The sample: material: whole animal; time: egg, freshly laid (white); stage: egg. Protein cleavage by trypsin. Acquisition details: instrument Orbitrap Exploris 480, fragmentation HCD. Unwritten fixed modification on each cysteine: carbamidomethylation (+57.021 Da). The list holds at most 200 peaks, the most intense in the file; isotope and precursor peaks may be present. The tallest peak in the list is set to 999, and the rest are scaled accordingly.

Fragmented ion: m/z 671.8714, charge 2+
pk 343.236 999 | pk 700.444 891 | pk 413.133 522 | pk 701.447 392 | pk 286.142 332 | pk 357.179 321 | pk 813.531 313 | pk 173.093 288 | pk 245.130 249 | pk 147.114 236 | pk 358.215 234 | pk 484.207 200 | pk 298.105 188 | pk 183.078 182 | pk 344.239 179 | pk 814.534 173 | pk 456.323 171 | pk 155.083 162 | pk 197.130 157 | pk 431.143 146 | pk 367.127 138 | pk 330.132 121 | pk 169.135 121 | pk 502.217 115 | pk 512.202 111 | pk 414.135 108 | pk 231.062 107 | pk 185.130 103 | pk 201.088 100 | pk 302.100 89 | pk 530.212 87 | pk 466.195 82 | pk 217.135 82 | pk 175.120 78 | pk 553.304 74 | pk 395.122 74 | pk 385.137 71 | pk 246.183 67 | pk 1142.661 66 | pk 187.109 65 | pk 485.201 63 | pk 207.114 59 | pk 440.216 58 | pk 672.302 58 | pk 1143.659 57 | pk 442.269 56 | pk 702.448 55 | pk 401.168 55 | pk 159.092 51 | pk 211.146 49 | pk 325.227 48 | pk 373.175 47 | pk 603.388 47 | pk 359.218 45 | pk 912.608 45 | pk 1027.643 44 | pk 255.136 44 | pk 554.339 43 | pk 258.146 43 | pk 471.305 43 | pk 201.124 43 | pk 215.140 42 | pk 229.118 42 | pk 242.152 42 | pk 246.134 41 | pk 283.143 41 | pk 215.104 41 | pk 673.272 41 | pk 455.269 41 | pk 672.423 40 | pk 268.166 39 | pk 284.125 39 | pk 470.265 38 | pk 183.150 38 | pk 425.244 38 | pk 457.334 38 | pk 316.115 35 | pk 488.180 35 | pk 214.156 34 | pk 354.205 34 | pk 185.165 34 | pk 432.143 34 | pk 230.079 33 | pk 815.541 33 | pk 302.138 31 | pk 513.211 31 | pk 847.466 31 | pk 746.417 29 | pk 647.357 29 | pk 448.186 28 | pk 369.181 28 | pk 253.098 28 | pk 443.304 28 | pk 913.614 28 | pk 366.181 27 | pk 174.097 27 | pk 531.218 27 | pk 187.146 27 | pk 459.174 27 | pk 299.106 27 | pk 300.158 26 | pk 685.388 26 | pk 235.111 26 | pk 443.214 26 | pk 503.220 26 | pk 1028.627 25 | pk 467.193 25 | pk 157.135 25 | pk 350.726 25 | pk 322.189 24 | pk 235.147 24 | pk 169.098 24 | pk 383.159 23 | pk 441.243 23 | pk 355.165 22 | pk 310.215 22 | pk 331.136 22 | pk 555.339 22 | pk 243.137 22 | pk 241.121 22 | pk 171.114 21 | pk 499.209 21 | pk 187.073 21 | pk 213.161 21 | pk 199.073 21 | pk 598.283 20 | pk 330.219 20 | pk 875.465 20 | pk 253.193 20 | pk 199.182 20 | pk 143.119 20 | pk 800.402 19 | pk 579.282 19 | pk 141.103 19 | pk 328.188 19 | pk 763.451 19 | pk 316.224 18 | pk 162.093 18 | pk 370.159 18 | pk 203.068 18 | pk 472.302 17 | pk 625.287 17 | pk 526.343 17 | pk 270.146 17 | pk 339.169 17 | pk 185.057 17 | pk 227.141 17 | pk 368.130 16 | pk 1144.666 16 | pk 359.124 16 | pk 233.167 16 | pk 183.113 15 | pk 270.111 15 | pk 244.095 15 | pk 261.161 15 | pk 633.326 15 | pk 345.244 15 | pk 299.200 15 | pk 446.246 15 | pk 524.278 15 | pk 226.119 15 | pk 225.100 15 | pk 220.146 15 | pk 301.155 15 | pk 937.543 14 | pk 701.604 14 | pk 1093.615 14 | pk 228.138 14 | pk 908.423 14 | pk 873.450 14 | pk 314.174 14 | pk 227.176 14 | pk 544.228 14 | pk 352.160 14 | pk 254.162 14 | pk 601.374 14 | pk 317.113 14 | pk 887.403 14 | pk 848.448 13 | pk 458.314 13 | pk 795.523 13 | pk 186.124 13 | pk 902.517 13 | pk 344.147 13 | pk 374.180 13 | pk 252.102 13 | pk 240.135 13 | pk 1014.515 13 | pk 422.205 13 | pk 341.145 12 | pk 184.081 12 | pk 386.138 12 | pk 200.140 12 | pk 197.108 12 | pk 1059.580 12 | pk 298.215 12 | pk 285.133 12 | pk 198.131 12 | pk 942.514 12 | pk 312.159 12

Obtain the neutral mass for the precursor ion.
Take the m/z, subtract 1.00728, multiply what remains by 2, and you get 1341.728 Da.

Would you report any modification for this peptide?
No, there is none to report.

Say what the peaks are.
mz,ion
147.114,y1
169.135,int PV-CO
173.093,a2
174.097,a2 13C
183.078,b2-H2O
183.150,int IP-CO
184.081,b2-H2O 13C
185.165,int VI-CO
187.073,int AD
187.109,int DV-CO
197.130,int PV
198.131,int PV 13C
201.088,b2
203.068,int DD-CO
211.146,int IP
213.161,int VI
215.104,int DV
217.135,int PF-CO
231.062,int DD
233.167,int FL-CO
245.130,int PF
246.134,int PF 13C
246.183,y2
261.161,int FL
298.105,b3-H2O
299.106,b3-H2O 13C
302.100,int ADD
310.215,int VIP
316.115,b3
325.227,y3-H2O
328.188,int DVI
330.132,int DDV
331.136,int DDV 13C
343.236,y3
344.239,y3 13C
345.244,y3 13C2
350.726,y6++
358.215,int IPF
359.218,int IPF 13C
401.168,int ADDV
413.133,b4-H2O
414.135,b4-H2O 13C
425.244,int DVIP
431.143,b4
432.143,b4 13C
443.214,int DDVI
455.269,int PFLP
456.323,y4
502.217,a5
503.220,a5 13C
512.202,b5-H2O
530.212,b5
531.218,b5 13C
554.339,int PFLPV
555.339,int PFLPV 13C
603.388,y5
625.287,b6-H2O
700.444,y6
701.447,y6 13C
702.448,y6 13C2
813.531,y7
814.534,y7 13C
815.541,y7 13C2
1142.661,y10
1143.659,y10 13C
1144.666,y10 13C2

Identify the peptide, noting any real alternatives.
EADDVIPFLPVK - very high

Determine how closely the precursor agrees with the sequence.
Compared with the calculated m/z (671.8663), the error amounts to +7.6 ppm.